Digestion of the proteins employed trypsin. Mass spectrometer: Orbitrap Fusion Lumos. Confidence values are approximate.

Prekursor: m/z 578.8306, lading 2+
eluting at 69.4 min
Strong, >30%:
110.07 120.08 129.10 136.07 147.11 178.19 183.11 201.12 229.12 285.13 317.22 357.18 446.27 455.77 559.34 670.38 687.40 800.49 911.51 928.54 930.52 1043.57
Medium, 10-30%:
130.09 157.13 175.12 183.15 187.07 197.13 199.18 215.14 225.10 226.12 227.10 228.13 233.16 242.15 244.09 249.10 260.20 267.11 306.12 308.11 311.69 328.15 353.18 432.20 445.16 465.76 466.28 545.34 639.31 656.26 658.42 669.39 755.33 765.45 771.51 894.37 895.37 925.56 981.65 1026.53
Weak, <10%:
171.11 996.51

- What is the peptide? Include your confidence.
  1. LDQLQLEGLK, very strong, 99%

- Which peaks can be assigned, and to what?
  147.11: y1
260.20: y2
317.22: y3
559.34: y5
687.40: y6
800.49: y7
928.54: y8
1043.57: y9
229.12: b2
357.18: b3
129.10: y1-H2O
130.09: y1-NH3
669.39: y6-H2O
670.38: y6-NH3
911.51: y8-NH3
455.77: y8-H2O^2
201.12: a2
171.11: internal GL
242.15: internal QL
244.09: internal DQ

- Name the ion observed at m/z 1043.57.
  That peak, m/z 1043.57, is y9: the last 9 residues (DQLQLEGLK), charge 1+.